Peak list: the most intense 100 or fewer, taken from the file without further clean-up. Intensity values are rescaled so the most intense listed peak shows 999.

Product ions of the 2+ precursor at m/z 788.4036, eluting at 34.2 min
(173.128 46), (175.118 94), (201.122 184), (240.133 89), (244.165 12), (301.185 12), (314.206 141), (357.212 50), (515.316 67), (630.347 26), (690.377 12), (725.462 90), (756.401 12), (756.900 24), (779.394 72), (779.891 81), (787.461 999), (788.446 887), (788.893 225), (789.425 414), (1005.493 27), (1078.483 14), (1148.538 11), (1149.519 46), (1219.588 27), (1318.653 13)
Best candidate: EKVDVM[Oxidation]DLDTIGPK
Match probability: 99%
Alternatives: -
Cleavages seen: 7 of 13
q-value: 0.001
Order not fixed by the main ion series: E1-K2, D4-V5, M6-L8, T10-I11, P13-K14
Assignments: 244.165 -> y2, 301.185 -> y3, 515.316 -> y5, 630.347 -> y6, 1005.493 -> y9, 1219.588 -> y11, 1318.653 -> y12, 357.212 -> b3, 240.133 -> b2-H2O, 756.401 -> parent-CH4SO^2, 779.394 -> parent-H2O^2, 779.891 -> parent-NH3^2

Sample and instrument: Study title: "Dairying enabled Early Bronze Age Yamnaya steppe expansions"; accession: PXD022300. Sample conditions: organism: Homo sapiens; material: dental calculus (ancient). Proteins were proteolysed with trypsin. The mass spectrometer used for acquisition was Q Exactive HF.